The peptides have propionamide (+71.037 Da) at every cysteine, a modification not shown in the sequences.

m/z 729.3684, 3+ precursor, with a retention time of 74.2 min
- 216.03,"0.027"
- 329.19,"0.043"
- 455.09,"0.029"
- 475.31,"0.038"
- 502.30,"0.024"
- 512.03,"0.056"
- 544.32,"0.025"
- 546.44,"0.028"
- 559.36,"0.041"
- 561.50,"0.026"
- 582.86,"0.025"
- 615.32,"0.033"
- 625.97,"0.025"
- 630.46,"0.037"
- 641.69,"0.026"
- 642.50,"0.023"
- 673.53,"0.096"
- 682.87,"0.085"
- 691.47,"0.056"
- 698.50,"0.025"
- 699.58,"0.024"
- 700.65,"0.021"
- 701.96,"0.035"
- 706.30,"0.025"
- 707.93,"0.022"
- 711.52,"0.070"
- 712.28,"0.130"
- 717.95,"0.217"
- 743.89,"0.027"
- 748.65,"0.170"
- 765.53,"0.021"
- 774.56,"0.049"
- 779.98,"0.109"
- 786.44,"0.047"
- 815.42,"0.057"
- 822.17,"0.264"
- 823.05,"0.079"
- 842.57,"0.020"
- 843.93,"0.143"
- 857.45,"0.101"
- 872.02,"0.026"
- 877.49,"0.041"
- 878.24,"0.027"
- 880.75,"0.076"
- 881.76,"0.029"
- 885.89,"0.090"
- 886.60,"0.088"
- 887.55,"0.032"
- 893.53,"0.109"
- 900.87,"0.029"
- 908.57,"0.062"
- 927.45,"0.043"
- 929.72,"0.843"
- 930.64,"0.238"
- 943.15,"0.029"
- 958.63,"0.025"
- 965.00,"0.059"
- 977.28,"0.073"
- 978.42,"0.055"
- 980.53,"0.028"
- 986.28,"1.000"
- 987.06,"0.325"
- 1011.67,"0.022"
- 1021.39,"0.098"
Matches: {"SQLSQFMDQVNPLAELTHK": "99%"}
Elemental formula: C95H152N26O31S | Theoretical neutral mass: 2185.0838 Da | Mass error: -0.2 ppm | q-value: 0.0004 | Measured neutral mass: 2185.083 Da
Fragment matches:
- 216.03,"0.027" "b2"
- 329.19,"0.043" "b3"
- 455.09,"0.029" "unknown"
- 475.31,"0.038" "unknown"
- 502.30,"0.024" "unknown"
- 512.03,"0.056" "y9(2+)"
- 544.32,"0.025" "b5"
- 546.44,"0.028" "unknown"
- 559.36,"0.041" "unknown"
- 561.50,"0.026" "y10(2+)"
- 582.86,"0.025" "unknown"
- 615.32,"0.033" "unknown"
- 625.97,"0.025" "unknown"
- 630.46,"0.037" "unknown"
- 641.69,"0.026" "unknown"
- 642.50,"0.023" "unknown"
- 673.53,"0.096" "unknown"
- 682.87,"0.085" "y12(2+)"
- 691.47,"0.056" "b6"
- 698.50,"0.025" "y6"
- 699.58,"0.024" "unknown"
- 700.65,"0.021" "unknown"
- 701.96,"0.035" "unknown"
- 706.30,"0.025" "unknown"
- 707.93,"0.022" "unknown"
- 711.52,"0.070" "unknown"
- 712.28,"0.130" "unknown"
- 717.95,"0.217" "unknown"
- 743.89,"0.027" "unknown"
- 748.65,"0.170" "y13(2+)"
- 765.53,"0.021" "unknown"
- 774.56,"0.049" "unknown"
- 779.98,"0.109" "unknown"
- 786.44,"0.047" "unknown"
- 815.42,"0.057" "unknown"
- 822.17,"0.264" "y14(2+)"
- 823.05,"0.079" "unknown"
- 842.57,"0.020" "unknown"
- 843.93,"0.143" "unknown"
- 857.45,"0.101" "unknown"
- 872.02,"0.026" "unknown"
- 877.49,"0.041" "unknown"
- 878.24,"0.027" "unknown"
- 880.75,"0.076" "unknown"
- 881.76,"0.029" "unknown"
- 885.89,"0.090" "y15(2+)"
- 886.60,"0.088" "unknown"
- 887.55,"0.032" "unknown"
- 893.53,"0.109" "unknown"
- 900.87,"0.029" "unknown"
- 908.57,"0.062" "y8"
- 927.45,"0.043" "unknown"
- 929.72,"0.843" "y16(2+)"
- 930.64,"0.238" "unknown"
- 943.15,"0.029" "unknown"
- 958.63,"0.025" "unknown"
- 965.00,"0.059" "unknown"
- 977.28,"0.073" "unknown"
- 978.42,"0.055" "unknown"
- 980.53,"0.028" "unknown"
- 986.28,"1.000" "y17(2+)"
- 987.06,"0.325" "unknown"
- 1011.67,"0.022" "unknown"
- 1021.39,"0.098" "unknown"

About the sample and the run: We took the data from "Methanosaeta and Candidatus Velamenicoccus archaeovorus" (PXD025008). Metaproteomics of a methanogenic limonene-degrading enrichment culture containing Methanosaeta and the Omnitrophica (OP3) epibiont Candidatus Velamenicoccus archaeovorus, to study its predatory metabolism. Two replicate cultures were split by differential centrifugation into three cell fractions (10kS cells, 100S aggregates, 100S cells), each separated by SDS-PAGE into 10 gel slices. Conditions of this sample: run type: fraction series; organism: Methanosaeta and Candidatus Velamenicoccus archaeovorus (enrichment culture); material: cells; medium: methanogenic medium with limonene as carbon source; fraction: gel slice 01. Proteins were proteolysed with trypsin. Run on LTQ Orbitrap Velos, fragmented with CID. MS2 resolution: low (0.5 m/z tolerance).